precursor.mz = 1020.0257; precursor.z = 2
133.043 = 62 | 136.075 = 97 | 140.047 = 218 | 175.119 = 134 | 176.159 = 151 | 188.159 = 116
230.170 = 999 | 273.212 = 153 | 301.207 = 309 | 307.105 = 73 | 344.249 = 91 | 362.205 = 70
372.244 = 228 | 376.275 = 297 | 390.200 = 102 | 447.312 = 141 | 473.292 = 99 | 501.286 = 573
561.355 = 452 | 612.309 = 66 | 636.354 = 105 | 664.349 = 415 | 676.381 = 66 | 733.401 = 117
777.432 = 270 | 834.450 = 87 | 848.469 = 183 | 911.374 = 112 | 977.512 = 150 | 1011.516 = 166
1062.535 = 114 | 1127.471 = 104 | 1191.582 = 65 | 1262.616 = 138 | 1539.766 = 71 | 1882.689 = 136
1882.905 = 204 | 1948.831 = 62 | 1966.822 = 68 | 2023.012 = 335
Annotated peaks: y1 at 376.275; y2 at 447.312; y3 at 561.355; y4 at 676.381; y5 at 733.401; y6 at 834.450; y8 at 1062.535; y9 at 1191.582; y10 at 1262.616; b1 at 301.207; b2 at 372.244; b3 at 501.286; b4 at 664.349; b5 at 777.432; b6 at 848.469; b7 at 977.512; a1 at 273.212; a2 at 344.249; a3 at 473.292; a4 at 636.354; prec-17^2+ at 1011.516; imm(Y) at 136.075; tag ion at 230.170
Candidates:
1) [+229.1629]-AAEYLAENNTGDNAK[+229.1629] (0.99)
PTMs: a TMT 6/10/11-plex tag on the N-terminus and a TMT 6/10/11-plex tag on K15
Error: -0.2 ppm
Bond coverage: 13 of 14
Source protein: Succinate--CoA ligase [ADP/GDP-forming] subunit alpha, mitochondrial (NEMVEDRAFT_v1g246109, A7SLY9)
Residues: 246-260
Observed mass: 2038.037 Da
Residues the ladder does not order: none

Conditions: The sample analysed here came from Nematostella vectensis. Sample conditions: material: decellularized mesoglea (extracellular matrix). Digestion enzyme: trypsin. Measurements were performed with Q Exactive as the instrument.